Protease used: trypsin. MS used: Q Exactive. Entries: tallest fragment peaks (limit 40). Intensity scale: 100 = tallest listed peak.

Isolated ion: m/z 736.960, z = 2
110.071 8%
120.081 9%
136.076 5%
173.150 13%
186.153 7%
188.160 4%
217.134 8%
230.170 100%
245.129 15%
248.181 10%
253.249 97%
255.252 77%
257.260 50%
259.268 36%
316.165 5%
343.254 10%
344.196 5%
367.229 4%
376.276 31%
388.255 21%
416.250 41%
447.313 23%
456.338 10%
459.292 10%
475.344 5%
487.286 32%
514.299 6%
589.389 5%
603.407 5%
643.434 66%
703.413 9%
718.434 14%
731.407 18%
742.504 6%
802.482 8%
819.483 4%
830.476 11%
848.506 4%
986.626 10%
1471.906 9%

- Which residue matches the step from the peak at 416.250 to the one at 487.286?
  The spacing of 71.036 matches alanine (A), whose residue mass is 71.037.

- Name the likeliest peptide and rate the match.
  (+229.16)-WAPFVPVAK(+229.16) [99%]

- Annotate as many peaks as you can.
  imm. F: 120.081
cleaved tag: 230.170
internal APF: 316.165
internal PFV: 344.196
y_1: 376.276
a_1: 388.255
b_1: 416.250
y_2: 447.313
a_2: 459.292
b_2: 487.286
y_4: 643.434
a_4: 703.413
b_4: 731.407
y_5: 742.504
a_5: 802.482
b_5: 830.476
y_7: 986.626
Likely co-fragmented peptide: (+229.16)-ILFDTEDGEISATNVK(+229.16) (3+, m/z 737.41): b_2 456.338, y_2 475.344, y_3 589.389, b_3 603.407, b_4 718.434, b_5 819.483, y_6 848.506